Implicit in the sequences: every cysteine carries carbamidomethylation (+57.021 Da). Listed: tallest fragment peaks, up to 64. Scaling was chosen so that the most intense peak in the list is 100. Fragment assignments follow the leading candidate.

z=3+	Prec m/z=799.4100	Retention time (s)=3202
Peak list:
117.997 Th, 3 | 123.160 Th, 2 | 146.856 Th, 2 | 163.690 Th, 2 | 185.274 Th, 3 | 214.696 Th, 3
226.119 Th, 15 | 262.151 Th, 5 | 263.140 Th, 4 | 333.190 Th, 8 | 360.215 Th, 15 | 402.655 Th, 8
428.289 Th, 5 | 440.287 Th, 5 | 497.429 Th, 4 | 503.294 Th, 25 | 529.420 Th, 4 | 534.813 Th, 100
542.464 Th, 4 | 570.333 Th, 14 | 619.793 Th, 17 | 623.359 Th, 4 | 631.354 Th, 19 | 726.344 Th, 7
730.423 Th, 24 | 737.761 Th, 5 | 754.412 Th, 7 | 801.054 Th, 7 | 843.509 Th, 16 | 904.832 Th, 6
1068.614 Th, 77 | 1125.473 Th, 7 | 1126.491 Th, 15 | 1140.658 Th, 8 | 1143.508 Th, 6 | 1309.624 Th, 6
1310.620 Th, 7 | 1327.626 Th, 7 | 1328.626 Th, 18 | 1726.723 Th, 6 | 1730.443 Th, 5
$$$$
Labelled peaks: 534.813: y10^2+, 1068.614: y10, 503.294: y5, 730.423: y7, 631.354: y6, 1328.626: b12 13C, 843.509: y8, 226.119: internal-PQ, 570.333: y11^2+, 333.190: y3, 1327.626: b12, 1310.620: b12-18 13C, 726.344: b6, 1309.624: b12-18, 1143.508: b10, 262.151: y2, 263.140: b2
Call: VYTQAYNSDTLAPQLVQGLASR at M+1
Chance of being right: 75%
Also possible: VYTQAYN[Deamidated]SDTLAPQLVQGLASR (confidence 15%)
Source protein: E3 ubiquitin-protein ligase HERC2 (HERC2, O95714)
Organism: Homo sapiens

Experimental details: Taxonomy: Homo sapiens. Digestion: trypsin. Fragmentation type: HCD.